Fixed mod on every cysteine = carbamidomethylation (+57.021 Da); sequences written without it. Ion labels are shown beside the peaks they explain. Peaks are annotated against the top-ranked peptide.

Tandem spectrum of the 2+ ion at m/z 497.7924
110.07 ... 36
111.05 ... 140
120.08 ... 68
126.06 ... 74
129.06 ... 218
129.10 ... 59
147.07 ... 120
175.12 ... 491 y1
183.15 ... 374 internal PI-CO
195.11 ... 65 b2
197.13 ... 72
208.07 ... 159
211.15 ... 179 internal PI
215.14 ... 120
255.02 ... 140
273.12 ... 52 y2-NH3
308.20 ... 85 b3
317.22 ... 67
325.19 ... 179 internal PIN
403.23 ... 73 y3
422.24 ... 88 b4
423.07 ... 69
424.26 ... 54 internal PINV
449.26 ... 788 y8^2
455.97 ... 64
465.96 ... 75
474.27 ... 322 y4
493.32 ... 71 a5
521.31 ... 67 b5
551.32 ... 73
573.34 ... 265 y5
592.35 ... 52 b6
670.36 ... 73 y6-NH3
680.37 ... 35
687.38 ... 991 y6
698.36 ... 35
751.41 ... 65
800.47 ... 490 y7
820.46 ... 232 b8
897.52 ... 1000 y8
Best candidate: PPINVAIDR (prob. 0.99)
Molecular formula: C44H75N13O13; Calculated mass: 993.5607 Da; Precursor mass error: +9.6 ppm; Intensity explained: 78%; Bond coverage: 7 of 8; From protein: Ribonuclease P protein subunit p30 (RPP30, P78346); Protein positions: 140-148; Taxon: Homo sapiens; Observed mass: 993.570 Da; Stretches of unproven order: I7-D8

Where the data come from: This sample is of Homo sapiens origin. Protein cleavage by trypsin. The data were collected using HCD fragmentation.